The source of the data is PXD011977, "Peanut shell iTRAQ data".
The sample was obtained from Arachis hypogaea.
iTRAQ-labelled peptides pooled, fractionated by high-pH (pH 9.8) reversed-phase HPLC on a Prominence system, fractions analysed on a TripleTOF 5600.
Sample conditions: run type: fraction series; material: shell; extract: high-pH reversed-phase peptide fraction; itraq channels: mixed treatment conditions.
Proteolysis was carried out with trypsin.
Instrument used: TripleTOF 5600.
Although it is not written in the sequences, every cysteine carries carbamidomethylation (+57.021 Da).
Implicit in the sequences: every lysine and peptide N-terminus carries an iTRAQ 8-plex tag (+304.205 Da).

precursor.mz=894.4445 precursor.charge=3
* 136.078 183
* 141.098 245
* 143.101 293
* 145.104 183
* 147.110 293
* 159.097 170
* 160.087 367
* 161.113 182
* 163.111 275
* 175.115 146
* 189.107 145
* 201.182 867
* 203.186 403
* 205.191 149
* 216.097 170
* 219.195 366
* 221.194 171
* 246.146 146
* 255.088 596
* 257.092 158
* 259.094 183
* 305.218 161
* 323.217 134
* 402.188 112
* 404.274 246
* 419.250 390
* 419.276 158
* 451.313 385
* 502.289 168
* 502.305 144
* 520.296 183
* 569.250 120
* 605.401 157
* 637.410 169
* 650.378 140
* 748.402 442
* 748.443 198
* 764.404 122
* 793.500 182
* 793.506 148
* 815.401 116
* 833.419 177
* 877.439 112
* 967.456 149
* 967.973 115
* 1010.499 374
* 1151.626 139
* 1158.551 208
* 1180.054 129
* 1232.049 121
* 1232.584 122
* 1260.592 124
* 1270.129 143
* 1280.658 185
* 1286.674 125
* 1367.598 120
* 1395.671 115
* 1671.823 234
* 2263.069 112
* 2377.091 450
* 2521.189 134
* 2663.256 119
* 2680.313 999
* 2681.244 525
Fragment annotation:
748.402 → b4
419.250 → b1
451.313 → y1
1010.499 → b6
1671.823 → y10
1280.658 → y7
520.296 → b2
793.500 → y3
637.410 → y2
502.289 → b2-H2O
605.401 → a3
967.456 → y12^2
1151.626 → y6
1395.671 → y8
2263.069 → y15
Candidate sequences: {"NTLDFDFEDENEDRWK": "99%"}
Molecular formula: C104[13C]14H173N29[15N]2O40 | Calculated mass: 2680.2866 Da | Precursor mass error: +9.3 ppm | Share of listed intensity explained: 23% | Cleavages seen: 10 of 15 | Neutral mass: 2680.312 Da | Order not fixed by the main ion series: L3-D4, F5-D6, F7-E8, N11-D13